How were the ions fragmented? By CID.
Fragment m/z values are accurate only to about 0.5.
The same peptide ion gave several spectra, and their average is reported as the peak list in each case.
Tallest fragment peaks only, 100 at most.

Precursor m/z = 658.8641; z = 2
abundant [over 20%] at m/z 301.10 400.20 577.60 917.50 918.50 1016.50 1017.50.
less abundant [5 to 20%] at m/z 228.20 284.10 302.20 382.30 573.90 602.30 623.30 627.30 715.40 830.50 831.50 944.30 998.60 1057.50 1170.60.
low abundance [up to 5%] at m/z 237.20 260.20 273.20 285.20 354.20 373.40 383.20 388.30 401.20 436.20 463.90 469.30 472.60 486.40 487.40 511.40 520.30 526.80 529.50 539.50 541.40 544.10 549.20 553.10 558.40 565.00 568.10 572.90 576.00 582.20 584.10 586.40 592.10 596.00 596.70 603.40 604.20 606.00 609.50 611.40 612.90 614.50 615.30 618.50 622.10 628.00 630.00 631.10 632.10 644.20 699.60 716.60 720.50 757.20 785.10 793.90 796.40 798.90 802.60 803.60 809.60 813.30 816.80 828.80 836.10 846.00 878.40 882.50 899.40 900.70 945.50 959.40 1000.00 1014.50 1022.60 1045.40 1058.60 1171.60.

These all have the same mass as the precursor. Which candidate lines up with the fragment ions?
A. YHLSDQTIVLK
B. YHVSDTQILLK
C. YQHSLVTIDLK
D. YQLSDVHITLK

Answer: B
Matched ions (b and y): 10 for A, 18 for B, 6 for C and 6 for D.

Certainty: near certain, 99%
Ions assigned: 1016.50 (y9), 917.50 (y8), 301.10 (b2), 1017.50 (y9 iso1), 400.20 (b3), 918.50 (y8 iso1), 577.60 (y10++), 284.10 (b2-NH3), 715.40 (y6), 830.50 (y7), 944.30 (b8), 1057.50 (b9), 602.30 (b5), 1170.60 (b10), 831.50 (y7 iso1), 998.60 (y9-H2O), 401.20 (b3 iso1), 716.60 (y6 iso1), 273.20 (a2), 1171.60 (b10 iso1), 1058.60 (b9 iso1), 373.40 (y3), 486.40 (y4), 260.20 (y2), 603.40 (b5 iso1), 813.30 (b7-H2O)